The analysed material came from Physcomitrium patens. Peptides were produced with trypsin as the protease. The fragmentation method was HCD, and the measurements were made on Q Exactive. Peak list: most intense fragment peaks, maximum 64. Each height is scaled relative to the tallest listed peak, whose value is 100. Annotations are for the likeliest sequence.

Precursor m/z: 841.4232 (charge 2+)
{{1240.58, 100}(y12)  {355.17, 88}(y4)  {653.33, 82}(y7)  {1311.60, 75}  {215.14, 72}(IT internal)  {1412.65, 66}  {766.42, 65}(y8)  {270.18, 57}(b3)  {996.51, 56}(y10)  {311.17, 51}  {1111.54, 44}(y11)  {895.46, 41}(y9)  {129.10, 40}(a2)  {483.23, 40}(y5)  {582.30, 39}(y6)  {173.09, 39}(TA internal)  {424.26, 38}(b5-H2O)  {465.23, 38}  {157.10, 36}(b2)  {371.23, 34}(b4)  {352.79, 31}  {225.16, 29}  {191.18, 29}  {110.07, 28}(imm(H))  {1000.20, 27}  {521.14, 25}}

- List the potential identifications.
  GVITAEDTELAVQHGAA
Estimated confidence: 99%
Also possible: none

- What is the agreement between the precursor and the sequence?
  m/z (calc) = 841.4232; error = 0.0 ppm.

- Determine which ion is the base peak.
  The peak at m/z 1240.58 is y12: the last 12 residues (EDTELAVQHGAA), charge 1+.

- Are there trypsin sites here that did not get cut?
  Zero missed sites.